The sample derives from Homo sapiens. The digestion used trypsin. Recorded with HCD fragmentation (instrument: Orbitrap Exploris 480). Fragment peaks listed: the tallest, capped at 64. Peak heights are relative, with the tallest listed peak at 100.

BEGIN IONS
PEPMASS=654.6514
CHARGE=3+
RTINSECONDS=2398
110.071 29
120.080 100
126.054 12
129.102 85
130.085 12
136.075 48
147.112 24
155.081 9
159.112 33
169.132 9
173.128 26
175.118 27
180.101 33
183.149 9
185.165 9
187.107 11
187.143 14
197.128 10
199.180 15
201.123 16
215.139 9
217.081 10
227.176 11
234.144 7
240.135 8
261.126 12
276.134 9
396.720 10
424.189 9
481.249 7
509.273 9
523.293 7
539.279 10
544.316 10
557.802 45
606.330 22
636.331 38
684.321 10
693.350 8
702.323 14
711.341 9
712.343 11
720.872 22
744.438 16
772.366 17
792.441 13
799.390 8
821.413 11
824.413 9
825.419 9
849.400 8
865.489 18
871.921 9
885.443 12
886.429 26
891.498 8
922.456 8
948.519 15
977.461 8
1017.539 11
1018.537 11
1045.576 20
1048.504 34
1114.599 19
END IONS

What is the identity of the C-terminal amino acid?
K, that is, lysine.

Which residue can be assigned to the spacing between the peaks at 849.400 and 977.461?
The interval measures 128.061 and matches glutamine (Q), residue mass 128.059.

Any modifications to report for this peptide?
None to report.

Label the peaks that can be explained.
147.112 (y1 +K), 234.144 (y2 +S), 539.279 (y5 +SAF), 636.331 (y6 +P), 799.390 (y7 +Y), 886.429 (y8 +S), 702.323 (b6), 849.400 (b7 +F), 977.461 (b8 +Q), 712.343 (b12^2), 129.102 (y1-H2O), 130.085 (y1-NH3), 684.321 (b6-H2O), 120.080 (immonium F), 136.075 (immonium Y)

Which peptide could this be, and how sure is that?
DKEETVFQVSYPSAFSK
Estimated probability: 0.99
Other contenders: nothing close

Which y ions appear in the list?
y1, y2, y5, y6, y7 and y8.

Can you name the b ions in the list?
b6, b7, b8 and b12.

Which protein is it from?
Meiosis regulator and mRNA stability factor 1 (MARF1, Q9Y4F3), residues 722 to 738.